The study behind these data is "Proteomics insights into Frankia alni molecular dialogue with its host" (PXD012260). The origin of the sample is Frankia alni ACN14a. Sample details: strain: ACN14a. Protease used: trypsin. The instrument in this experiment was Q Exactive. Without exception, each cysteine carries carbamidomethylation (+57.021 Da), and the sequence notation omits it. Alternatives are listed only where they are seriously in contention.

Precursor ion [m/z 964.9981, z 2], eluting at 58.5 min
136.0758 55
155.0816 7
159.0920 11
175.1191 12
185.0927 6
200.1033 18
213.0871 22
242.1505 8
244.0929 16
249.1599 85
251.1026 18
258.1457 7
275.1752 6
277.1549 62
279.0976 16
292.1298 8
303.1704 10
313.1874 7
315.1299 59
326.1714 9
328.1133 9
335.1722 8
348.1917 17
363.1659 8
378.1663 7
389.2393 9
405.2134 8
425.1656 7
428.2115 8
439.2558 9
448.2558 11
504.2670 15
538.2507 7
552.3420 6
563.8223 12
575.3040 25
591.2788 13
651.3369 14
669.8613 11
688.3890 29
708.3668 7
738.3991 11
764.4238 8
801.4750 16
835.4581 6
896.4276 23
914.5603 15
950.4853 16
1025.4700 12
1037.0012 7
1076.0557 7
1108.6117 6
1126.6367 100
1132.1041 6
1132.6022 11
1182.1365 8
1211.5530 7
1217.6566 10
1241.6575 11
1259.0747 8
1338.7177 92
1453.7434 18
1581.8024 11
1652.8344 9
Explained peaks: 389.24 y3, 504.27 y4, 575.30 y5, 688.39 y6, 801.48 y7, 914.56 y8, 1126.64 y10, 563.82 y10(2+), 1241.66 y11, 1338.72 y12, 669.86 y12(2+), 1453.74 y13, 1581.80 y15, 1652.83 y16, 277.15 b2, 348.19 b3, 405.21 b4, 591.28 b6, 258.15 y2-H2O, 249.16 a2, 185.09 DP-CO internal, 200.10 AGA internal, 213.09 DP internal, 242.15 LAG internal, 244.09 GAD internal, 313.19 LAGA internal, 315.13 AGAD internal, 326.17 PDL internal, 328.11 DPD internal, 425.17 DPDP internal, 439.26 PDLL internal, 538.25 PDPDL internal, 552.34 PDLLL internal, 651.34 PDPDLL internal, 136.08 imm. Y
Putative peptide: YLAGADPDPDLLLADLEK (confidence 0.99)
Error: +2.0 ppm
Bonds covered: 13 of 17
Organism: Frankia alni
Order not shown by the fragments: Y1-L2, P9-D10, L16-K18